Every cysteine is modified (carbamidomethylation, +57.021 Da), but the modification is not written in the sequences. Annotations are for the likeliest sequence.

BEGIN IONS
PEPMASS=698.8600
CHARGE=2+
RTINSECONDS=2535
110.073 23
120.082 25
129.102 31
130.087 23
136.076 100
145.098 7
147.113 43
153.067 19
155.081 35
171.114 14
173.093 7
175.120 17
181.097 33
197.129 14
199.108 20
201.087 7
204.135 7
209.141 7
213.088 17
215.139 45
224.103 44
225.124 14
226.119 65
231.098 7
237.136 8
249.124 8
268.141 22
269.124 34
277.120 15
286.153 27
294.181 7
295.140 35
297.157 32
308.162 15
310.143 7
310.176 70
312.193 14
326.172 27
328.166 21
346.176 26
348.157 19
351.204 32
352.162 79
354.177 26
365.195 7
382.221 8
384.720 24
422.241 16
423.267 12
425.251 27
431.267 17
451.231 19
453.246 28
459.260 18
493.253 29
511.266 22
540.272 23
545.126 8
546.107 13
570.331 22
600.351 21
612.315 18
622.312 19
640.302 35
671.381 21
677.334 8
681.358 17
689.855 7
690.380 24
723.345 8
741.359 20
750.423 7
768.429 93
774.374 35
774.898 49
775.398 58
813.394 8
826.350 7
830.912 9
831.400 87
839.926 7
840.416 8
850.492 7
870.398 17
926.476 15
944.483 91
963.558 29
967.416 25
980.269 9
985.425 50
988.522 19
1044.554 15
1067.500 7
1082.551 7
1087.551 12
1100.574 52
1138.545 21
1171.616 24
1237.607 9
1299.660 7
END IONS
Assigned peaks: 147.113 y1; 310.176 y2; 540.272 y4; 677.334 y5; 774.374 y6; 831.400 y7; 944.483 y8; 1100.574 y10; 1171.616 y11; 1299.660 y13; 155.081 b2; 226.119 b3; 297.157 b4; 354.177 b5; 453.246 b6; 1087.551 b12; 129.102 y1-18; 130.087 y1-17; 813.394 y7-18; 926.476 y8-18; 425.251 a6; 689.855 precursor-18^2+; 110.073 Imm-H; 136.076 Imm-Y
Leading candidate: PGAAGVLGPHTEYK
Estimated probability: 90%
Other possibilities: none close
Modified residues: none
Elemental formula: C63H97N17O19
Calculated mass: 1395.7147 Da
Precursor mass error: -6.6 ppm
Source protein: Thiamine-triphosphatase (THTPA, Q9BU02)
Protein positions: 67-80
Neutral mass: 1395.705 Da
Stretches of unproven order: T11-E12

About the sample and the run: The sample material stems from Homo sapiens. Precursors were fragmented using HCD.